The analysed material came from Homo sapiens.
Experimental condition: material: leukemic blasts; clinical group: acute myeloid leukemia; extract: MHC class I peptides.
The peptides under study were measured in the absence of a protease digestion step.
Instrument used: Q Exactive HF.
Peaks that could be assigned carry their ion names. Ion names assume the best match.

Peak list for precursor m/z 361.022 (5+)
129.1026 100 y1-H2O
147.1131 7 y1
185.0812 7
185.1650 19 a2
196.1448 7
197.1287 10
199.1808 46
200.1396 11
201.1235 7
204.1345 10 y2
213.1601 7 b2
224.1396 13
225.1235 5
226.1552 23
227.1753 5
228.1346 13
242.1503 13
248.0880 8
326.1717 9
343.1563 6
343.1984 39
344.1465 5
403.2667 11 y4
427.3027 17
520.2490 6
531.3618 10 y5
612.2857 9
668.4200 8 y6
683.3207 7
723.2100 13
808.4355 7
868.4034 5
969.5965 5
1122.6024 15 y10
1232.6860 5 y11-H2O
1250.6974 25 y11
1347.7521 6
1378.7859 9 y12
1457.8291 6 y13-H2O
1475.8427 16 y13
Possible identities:
* VLLPKKTESHHKAKGK (prob. 0.99)
Mods: none; Elemental formula: C81H141N25O21; Theoretical neutral mass: 1800.0734 Da; Explained intensity: 45%; Order taken from the database: V1-L2, T7-H10, A13-K14